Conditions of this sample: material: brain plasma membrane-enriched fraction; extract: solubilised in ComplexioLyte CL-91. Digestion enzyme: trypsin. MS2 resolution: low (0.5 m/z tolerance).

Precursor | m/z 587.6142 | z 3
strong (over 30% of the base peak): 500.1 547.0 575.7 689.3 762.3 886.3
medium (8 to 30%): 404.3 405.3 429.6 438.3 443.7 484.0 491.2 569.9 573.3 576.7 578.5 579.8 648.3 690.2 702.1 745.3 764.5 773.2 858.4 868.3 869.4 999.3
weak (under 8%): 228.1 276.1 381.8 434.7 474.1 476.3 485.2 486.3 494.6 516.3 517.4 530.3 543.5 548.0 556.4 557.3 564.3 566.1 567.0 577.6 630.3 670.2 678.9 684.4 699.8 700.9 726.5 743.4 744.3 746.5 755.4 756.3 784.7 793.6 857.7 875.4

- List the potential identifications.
  NTEEVEAILNGDAETR [0.99]

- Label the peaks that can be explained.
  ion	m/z
y2	276.1
b8-H2O(2+)	434.7
y8(2+)	438.3
b8(2+)	443.7
y4	476.3
b9-H2O(2+)	491.2
b9(2+)	500.1
y10(2+)	530.3
b10(2+)	557.3
b5	573.3
y6-H2O	630.3
y6	648.3
b13(2+)	678.9
b14(2+)	743.4
y7-NH3 or a7	745.3
b7-H2O	755.4
y7	762.3
y14-H2O(2+)	764.5
b7 or y14(2+)	773.2
a8 or y8-NH3	858.4
y8	875.4
b8	886.3

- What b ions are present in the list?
  b5, b8, b9, b10, b13 and b14.

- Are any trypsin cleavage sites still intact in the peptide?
  The peptide contains none.